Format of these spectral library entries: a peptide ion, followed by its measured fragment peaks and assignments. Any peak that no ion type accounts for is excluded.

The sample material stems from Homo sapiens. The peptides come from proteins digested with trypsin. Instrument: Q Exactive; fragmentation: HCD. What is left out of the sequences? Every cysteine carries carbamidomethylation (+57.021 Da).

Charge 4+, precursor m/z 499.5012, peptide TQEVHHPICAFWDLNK
	147.12,53 "y1"
	159.09,100 "immonium W"
	213.09,15 "b2-NH3"
	230.12,24 "b2"
	244.13,14 "y2-NH3"
	261.16,54 "y2"
	298.14,31 "b5^2"
	329.67,20 "y5-NH3^2"
	342.13,22 "b3-NH3"
	374.24,28 "y3"
	471.75,38 "b8^2"
	489.27,51 "y4"
	551.76,55 "b9^2"
	587.28,49 "b10^2"
	675.36,82 "y5"
	732.35,35 "b6"
Probability: 0.99

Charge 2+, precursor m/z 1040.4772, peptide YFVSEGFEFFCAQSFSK
	283.15,82 "a2"
	311.14,100 "b2"
	381.21,11 "y3"
	410.21,11 "b3"
	468.24,18 "y4"
	579.27,14 "y5-NH3"
	596.31,19 "y5"
	667.35,25 "y6"
	827.38,34 "y7"
	974.45,36 "y8"
	1121.51,45 "y9"
	1397.62,25 "y11"
	1454.64,60 "y12"
	1583.67,24 "y13"
	1670.70,47 "y14"
	1769.77,15 "y15"
Probability: 0.99